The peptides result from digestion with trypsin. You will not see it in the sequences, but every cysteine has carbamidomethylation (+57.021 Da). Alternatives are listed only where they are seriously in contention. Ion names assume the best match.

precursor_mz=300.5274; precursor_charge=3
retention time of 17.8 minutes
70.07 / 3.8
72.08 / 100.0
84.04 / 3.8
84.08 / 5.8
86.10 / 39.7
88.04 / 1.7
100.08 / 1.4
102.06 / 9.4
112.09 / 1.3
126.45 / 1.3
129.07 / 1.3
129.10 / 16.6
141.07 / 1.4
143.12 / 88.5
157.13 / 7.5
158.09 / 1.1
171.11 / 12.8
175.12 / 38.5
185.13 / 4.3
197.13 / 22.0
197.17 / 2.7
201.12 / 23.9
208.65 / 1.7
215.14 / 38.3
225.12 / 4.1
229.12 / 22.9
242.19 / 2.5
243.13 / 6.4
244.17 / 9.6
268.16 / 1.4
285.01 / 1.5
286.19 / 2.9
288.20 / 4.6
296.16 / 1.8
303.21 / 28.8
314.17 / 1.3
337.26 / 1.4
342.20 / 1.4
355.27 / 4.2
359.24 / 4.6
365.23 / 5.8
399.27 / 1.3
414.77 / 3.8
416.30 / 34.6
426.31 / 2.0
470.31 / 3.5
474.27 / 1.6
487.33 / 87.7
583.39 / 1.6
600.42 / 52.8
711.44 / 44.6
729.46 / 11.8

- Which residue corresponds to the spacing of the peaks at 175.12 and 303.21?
  Gap: 128.09 | Match: lysine (K) | Residue mass: 128.09

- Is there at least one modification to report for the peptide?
  None.

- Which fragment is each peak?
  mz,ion
72.08,V immonium
84.04,E-H2O immonium
84.08,K-NH3 immonium
86.10,L/I immonium
102.06,E immonium
112.09,R-NH3 immonium
143.12,a2+
157.13,int(LA-CO)
158.09,y1-NH3+
171.11,b2+
175.12,y1+
185.13,int(LA)
201.12,int(VE-CO)
208.65,y3++
215.14,int(EL-CO)
225.12,int(EL-H2O)
229.12,int(VE)
242.19,int(LK)
243.13,int(EL)
244.17,y4++
286.19,y2-NH3+
296.16,int(ELA-H2O)
303.21,y2+
314.17,int(ELA)
342.20,int(VEL)
365.23,y6++
399.27,y3-NH3+
414.77,y7++
416.30,y3+
426.31,int(LALK)
470.31,y4-NH3+
487.33,y4+
583.39,y5-NH3+
600.42,y5+
729.46,y6+

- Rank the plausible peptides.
  AVELALKR (99%)

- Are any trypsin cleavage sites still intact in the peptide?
  Yes, 1: after K7.

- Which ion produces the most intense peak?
  m/z 72.08, ion V immonium, the immonium ion of valine.